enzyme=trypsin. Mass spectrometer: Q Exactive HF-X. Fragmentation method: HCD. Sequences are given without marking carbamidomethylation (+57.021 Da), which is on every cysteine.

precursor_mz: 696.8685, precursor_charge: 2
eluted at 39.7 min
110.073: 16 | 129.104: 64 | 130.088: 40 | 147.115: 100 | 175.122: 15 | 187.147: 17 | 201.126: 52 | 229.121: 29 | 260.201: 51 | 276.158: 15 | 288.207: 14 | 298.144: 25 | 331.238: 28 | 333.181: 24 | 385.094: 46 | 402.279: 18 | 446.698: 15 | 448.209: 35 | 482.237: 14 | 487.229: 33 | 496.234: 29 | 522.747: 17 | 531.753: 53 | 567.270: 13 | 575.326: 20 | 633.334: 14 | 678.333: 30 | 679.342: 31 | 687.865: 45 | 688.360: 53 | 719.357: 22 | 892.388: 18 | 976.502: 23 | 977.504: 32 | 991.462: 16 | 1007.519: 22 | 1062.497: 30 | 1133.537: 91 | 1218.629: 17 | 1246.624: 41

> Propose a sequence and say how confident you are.
* QDRFEESVAAIK | 99%

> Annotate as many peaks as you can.
147.115 is y1, 260.201 is y2, 331.238 is y3, 402.279 is y4, 575.326 is y10^2+, 892.388 is b7, 446.698 is b7^2+, 991.462 is b8, 496.234 is b8^2+, 1062.497 is b9, 531.753 is b9^2+, 1133.537 is b10, 567.270 is b10^2+, 1246.624 is b11, 129.104 is y1-18, 130.088 is y1-17, 487.229 is b8-18^2+, 522.747 is b9-18^2+, 1218.629 is a11, 687.865 is precursor-18^2+, 688.360 is precursor-17^2+

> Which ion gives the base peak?
m/z: 147.115 | Ion: y1 | Description: the last residue (K), charge 1+